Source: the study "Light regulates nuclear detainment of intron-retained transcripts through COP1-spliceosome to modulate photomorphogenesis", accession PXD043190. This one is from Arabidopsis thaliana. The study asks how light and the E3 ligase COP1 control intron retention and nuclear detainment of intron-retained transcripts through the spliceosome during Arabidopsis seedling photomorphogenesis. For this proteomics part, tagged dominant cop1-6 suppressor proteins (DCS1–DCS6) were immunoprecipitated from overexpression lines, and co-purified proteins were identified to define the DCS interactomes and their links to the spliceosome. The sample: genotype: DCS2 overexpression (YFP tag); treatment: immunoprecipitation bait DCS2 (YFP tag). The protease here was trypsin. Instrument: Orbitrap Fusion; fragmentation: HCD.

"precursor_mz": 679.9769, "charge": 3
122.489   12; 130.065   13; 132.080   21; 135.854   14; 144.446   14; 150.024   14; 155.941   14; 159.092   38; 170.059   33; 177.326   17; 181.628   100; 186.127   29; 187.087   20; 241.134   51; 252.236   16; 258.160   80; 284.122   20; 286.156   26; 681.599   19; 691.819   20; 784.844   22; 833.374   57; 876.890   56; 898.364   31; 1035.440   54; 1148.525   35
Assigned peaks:
1035.440,y(9)
1148.525,y(10)
691.819,y(12)++
784.844,y(14)++
833.374,y(15)++
876.890,y(16)++
286.156,b(2)
258.160,a(2)
284.122,int(PAD)
159.092,Imm-W
Best candidate: WVSPADAYLHDEEFSGSK
Est. probability: 0.90
Alternative assignments: none close
Modified residues: none; Calculated mass: 2036.9116 Da; Error: -1.3 ppm; Explained intensity: 49%; Cleavages seen: 6 of 17; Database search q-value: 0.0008; Residues the ladder does not order: W1-V2, A5-D6, A7-Y8, H10-K18